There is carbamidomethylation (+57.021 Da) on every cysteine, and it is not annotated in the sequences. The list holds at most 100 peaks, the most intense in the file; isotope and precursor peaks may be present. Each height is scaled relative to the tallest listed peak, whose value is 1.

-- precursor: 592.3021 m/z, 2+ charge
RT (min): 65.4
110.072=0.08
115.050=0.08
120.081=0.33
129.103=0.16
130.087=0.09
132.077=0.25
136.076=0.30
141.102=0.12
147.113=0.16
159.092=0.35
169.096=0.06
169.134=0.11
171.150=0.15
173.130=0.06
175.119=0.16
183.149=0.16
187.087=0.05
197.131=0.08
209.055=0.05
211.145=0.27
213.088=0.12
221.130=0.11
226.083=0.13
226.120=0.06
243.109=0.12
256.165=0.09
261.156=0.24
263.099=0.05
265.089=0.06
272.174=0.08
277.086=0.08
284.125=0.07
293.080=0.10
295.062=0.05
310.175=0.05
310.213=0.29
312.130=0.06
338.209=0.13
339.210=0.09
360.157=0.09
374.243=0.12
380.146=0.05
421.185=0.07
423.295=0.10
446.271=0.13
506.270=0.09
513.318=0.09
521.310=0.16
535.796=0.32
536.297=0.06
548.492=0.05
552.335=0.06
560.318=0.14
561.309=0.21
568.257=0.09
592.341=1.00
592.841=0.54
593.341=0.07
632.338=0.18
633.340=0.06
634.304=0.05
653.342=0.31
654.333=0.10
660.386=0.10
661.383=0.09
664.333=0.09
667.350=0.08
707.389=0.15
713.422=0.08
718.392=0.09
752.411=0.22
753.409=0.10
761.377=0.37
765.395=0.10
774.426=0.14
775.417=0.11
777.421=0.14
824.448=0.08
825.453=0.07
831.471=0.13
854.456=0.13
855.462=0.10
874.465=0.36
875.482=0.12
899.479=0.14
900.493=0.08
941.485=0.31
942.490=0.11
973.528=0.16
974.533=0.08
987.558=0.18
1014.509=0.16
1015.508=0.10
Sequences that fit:
* NQSFWFINK [99%]
Molecular formula: C57H78N14O14
Precursor error: +6.3 ppm
Matched intensity: 21%
Cleavages seen: 7 of 8
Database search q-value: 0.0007
Source protein: Structural maintenance of chromosomes protein 5 (Smc5, Q8CG46)
Species: Mus musculus
Residues the ladder does not order: N1-Q2
Peak identities: 147.11 y1+ | 261.16 y2+ | 374.24 y3+ | 521.31 y4+ | 707.39 y5+ | 854.46 y6+ | 941.49 y7+ | 243.11 b2+ | 129.10 y1-H2O+ | 130.09 y1-NH3+ | 226.08 b2-NH3+ | 312.13 b3-H2O+ | 421.19 int SFW | 568.26 int SFWF | 120.08 imm(F) | 159.09 imm(W) | 855.46 y6+ 13C | 942.49 y7+ 13C

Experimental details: Sample: Mus musculus. Recorded for this sample: material: primary myoblasts; genotype: floxed control (Tnf flox); time: 2 days differentiation; extract: nuclear protein fraction. Peptides were generated by digestion with trypsin. The mass spectrometer used was Orbitrap Exploris 480, with HCD as the fragmentation method.